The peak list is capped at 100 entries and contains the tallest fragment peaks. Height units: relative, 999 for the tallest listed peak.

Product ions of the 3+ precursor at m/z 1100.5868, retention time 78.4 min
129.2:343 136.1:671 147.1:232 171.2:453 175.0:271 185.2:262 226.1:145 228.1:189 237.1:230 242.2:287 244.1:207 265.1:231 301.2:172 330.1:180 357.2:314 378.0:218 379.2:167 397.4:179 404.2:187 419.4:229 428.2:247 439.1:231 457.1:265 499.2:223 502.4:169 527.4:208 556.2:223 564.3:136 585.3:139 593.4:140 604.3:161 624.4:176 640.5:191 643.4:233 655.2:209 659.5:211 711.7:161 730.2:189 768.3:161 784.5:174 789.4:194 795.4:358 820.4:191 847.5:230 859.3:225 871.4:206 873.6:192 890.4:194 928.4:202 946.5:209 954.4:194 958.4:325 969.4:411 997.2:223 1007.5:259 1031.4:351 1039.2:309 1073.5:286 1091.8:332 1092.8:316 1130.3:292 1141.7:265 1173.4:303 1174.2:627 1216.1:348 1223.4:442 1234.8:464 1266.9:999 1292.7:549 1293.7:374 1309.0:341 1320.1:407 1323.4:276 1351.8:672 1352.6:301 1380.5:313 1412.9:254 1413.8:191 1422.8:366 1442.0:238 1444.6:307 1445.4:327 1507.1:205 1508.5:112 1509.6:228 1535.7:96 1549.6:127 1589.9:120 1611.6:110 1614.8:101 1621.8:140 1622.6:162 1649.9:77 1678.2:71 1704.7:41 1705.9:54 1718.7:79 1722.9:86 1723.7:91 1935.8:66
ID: VALQDAGLSVSDIDDVILVGGQTRM(+15.99)PMVQKK, probability 70%; else VALQDAGLSVSDIDDVILVGGQTRMPM(+15.99)VQKK, probability 30%
The fragments leave the site open.
Annotated peaks (best match): 129.2: y1-H2O; 147.1: y1; 171.2: b2; 502.4: y4; 527.4: b5; 655.2: b7; 730.2: y6; 768.3: b8; 847.5: b17-H2O(2+); 954.4: b10; 958.4: y17(2+); 1130.3: y20(2+); 1173.4: y21(2+); 1223.4: y22(2+); 1266.9: y23(2+); 1323.4: y24(2+); 1351.8: y25(2+); 1444.6: y27(2+)

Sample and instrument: Cleavage enzyme: trypsin. Mass spectrometer Orbitrap Fusion, fragmentation HCD. Low-resolution MS/MS; allow 0.5 m/z on fragment masses.